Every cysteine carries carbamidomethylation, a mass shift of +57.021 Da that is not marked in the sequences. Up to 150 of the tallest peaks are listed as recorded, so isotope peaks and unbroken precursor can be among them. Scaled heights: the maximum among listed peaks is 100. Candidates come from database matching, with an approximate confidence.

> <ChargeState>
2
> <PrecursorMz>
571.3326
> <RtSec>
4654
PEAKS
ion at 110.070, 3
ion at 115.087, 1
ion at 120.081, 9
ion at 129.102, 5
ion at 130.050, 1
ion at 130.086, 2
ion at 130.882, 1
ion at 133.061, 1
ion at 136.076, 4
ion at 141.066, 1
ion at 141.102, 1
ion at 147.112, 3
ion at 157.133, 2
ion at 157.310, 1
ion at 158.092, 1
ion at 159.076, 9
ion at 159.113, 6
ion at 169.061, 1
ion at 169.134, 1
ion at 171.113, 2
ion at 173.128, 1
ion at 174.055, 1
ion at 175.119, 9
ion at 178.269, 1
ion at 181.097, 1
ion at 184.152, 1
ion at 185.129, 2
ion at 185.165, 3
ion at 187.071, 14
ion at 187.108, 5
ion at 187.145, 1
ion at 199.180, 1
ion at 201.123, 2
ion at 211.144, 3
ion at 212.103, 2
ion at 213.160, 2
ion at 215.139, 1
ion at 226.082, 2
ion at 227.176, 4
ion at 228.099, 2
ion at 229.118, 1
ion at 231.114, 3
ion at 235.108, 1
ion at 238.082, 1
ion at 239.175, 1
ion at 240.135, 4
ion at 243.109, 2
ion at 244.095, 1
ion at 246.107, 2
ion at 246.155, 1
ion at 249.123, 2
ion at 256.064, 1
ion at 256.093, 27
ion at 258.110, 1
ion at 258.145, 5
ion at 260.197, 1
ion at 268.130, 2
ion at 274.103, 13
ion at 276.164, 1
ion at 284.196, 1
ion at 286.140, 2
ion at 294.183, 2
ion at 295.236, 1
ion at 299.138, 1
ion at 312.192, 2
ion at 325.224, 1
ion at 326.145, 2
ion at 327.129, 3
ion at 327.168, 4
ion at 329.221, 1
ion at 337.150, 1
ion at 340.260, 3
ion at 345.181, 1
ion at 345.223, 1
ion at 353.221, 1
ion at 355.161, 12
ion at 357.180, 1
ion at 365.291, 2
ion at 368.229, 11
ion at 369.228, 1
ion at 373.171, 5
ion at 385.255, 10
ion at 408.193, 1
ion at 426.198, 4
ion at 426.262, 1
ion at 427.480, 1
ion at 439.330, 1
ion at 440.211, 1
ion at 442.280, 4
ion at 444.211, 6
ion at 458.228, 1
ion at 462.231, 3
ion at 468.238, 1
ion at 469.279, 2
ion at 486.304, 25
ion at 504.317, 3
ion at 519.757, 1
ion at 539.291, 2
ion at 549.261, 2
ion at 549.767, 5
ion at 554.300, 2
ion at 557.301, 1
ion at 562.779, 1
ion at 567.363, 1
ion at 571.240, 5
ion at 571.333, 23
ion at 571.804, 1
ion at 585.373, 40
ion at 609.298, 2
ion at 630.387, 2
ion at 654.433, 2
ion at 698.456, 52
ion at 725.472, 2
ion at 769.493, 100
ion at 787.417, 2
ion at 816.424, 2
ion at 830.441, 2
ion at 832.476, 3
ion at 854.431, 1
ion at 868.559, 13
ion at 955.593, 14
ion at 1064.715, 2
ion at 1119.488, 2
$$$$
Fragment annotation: 175.119 is y1 +R; 385.255 is y3 +PL; 486.304 is y4 +T; 585.373 is y5 +V; 698.456 is y6 +L; 769.493 is y7 +A; 868.559 is y8 +V; 955.593 is y9 +S; 187.071 is b2 +DA; 274.103 is b3 +S; 373.171 is b4 +V; 444.211 is b5 +A; 158.092 is y1-17; 368.229 is y3-17; 469.279 is y4-17; 567.363 is y5-18; 169.061 is b2-18; 256.093 is b3-18; 355.161 is b4-18; 426.198 is b5-18; 159.076 is a2; 246.107 is a3; 571.333 is precursor^2; 157.133 is internal AL-28; 159.113 is internal SV-28; 171.113 is internal VA; 173.128 is internal VT-28; 185.129 is internal AL; 185.165 is internal LV-28; 187.108 is internal SV; 201.123 is internal VT; 211.144 is internal PL; 213.160 is internal LV; 240.135 is internal ASV-18; 258.145 is internal ASV; 284.196 is internal VAL; 294.183 is internal TPL-18; 312.192 is internal TPL
Peptide candidates:
  DASVALVTPLR: 0.99
Modifications: none; Chemical formula: C50H88N14O16; Monoisotopic mass: 1140.6503 Da; Mass error: +0.3 ppm; Explained intensity: 74%; Bonds covered: 8 of 10; Order taken from the database: D1-A2, P9-L10

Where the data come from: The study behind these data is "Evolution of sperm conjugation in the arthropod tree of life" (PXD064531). The sample: organism: Cuerna striata; material: spermatostyles (pooled from several males); extract: SDS-PAGE gel slice, in-gel tryptic digest; fraction: gel slice 3. Proteins were subjected to digestion with trypsin. Recorded on Orbitrap Fusion Lumos.